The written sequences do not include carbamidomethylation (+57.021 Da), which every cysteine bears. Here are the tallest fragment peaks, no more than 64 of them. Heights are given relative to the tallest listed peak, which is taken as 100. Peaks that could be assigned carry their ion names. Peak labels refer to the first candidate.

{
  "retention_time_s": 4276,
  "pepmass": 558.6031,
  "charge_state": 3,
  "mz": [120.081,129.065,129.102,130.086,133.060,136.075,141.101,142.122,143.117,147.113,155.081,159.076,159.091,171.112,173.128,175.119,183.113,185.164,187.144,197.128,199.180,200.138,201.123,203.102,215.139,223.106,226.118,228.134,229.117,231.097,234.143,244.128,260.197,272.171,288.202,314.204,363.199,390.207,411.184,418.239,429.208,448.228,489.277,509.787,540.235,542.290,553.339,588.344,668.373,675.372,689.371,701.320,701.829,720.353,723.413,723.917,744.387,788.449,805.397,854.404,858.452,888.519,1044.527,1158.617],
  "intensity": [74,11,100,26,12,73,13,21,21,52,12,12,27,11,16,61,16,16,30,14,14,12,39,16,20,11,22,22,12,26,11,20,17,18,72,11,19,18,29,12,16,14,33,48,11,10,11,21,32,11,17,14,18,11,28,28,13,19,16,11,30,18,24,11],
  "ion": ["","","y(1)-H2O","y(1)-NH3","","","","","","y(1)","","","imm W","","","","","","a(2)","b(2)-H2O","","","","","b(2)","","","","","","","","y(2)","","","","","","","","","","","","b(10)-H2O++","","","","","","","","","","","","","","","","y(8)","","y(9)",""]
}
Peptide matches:
#1 LTDNGEWGSHSVMLK	strong
Formula: C72H112N20O24S
Mass error: -0.3 ppm
Backbone bonds with an ion: 5 of 14
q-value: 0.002
Protein match: Endosome/lysosome-associated apoptosis and autophagy regulator family member 2 (Elapor2, Q3UZV7)
Precursor neutral mass: 1672.787 Da
Order not fixed by the main ion series: L1-T2, D3-E6, G8-M13

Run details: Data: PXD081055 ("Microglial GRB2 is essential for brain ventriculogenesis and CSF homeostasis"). The sample is from Mus musculus. Conditions of this sample: material: whole brain; genotype: wild type (Grb2 fl/fl control). Digest: trypsin. Instrument: Q Exactive Plus (fragmentation by HCD).